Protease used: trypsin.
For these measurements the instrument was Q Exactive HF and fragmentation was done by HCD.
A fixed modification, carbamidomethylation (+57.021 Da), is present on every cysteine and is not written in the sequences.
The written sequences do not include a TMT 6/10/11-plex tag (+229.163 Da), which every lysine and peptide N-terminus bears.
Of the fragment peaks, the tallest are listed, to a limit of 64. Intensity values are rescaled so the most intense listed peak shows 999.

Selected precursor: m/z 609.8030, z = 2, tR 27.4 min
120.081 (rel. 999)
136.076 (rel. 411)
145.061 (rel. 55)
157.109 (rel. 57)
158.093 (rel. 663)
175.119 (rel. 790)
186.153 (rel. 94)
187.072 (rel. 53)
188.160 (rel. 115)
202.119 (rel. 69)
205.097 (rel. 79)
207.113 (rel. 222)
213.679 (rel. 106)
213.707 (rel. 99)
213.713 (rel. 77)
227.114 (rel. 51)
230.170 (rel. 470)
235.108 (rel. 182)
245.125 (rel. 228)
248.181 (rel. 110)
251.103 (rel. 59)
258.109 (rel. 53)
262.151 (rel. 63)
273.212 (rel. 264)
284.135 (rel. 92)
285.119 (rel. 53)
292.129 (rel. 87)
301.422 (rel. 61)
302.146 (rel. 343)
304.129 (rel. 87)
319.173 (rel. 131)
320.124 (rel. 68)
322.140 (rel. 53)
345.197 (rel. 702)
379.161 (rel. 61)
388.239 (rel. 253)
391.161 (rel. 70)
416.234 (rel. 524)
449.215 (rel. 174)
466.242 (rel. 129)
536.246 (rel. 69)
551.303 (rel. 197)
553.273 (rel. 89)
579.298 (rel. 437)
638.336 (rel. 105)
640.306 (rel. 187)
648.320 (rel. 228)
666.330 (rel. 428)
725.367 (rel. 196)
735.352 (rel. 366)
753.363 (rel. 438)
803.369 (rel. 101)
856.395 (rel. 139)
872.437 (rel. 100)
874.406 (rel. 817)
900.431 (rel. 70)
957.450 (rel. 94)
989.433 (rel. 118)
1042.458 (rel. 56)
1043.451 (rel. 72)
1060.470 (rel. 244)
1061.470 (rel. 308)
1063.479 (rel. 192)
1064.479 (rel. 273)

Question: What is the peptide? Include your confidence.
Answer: {"DAYSSFGSR": "99%"}

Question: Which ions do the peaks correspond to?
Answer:
175.119,y1
262.151,y2
319.173,y3
466.242,y4
553.273,y5
640.306,y6
803.369,y7
874.406,y8
345.197,b1
416.234,b2
579.298,b3
666.330,b4
753.363,b5
900.431,b6
957.450,b7
157.109,y1-H2O
158.093,y1-NH3
245.125,y2-NH3
302.146,y3-NH3
449.215,y4-NH3
536.246,y5-NH3
856.395,y8-H2O
648.320,b4-H2O
735.352,b5-H2O
388.239,a2
551.303,a3
638.336,a4
725.367,a5
872.437,a6
145.061,internal GS
205.097,internal FG
207.113,internal AY-CO
235.108,internal AY
251.103,internal YS
292.129,internal SFG
304.129,internal AYS-H2O
322.140,internal AYS
379.161,internal SSFG
120.081,F immonium
136.076,Y immonium
230.170,cleaved tag